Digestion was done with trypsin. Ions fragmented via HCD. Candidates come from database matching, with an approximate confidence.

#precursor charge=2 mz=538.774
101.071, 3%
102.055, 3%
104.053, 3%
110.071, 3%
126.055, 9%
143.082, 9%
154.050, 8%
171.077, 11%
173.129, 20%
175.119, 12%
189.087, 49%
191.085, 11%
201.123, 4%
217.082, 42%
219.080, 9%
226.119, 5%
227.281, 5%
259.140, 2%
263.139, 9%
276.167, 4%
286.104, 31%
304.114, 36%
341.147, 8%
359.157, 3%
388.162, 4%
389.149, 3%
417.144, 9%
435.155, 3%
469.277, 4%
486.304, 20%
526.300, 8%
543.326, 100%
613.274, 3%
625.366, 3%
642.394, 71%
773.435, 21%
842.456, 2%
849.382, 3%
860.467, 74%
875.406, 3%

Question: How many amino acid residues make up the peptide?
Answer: 10 residues.

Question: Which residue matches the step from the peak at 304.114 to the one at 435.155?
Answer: The spacing comes out at 131.041. That corresponds to methionine (M), residue mass 131.040.

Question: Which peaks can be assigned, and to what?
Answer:
175.119 y1 +R
276.167 y2 +T
486.304 y4 +PL
543.326 y5 +G
642.394 y6 +V
773.435 y7 +M
860.467 y8 +S
217.082 b2 +SE
304.114 b3 +S
435.155 b4 +M
259.140 y2-NH3
469.277 y4-NH3
526.300 y5-NH3
625.366 y6-NH3
842.456 y8-H2O
286.104 b3-H2O
417.144 b4-H2O
189.087 a2
191.085 internal-SM-CO
219.080 internal-SM
102.055 E immonium
104.053 M immonium

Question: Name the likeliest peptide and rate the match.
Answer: SESMVGPLTR (firm)

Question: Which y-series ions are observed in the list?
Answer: y1, y2, y4, y5, y6, y7 and y8.

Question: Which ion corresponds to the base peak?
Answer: The peak at m/z 543.326 is the ion y5, which here means the last 5 residues (GPLTR), charge 1+.

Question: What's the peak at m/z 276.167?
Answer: It is y2 at m/z 276.167: the last 2 residues (TR), charge 1+.

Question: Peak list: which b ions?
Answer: b2, b3 and b4.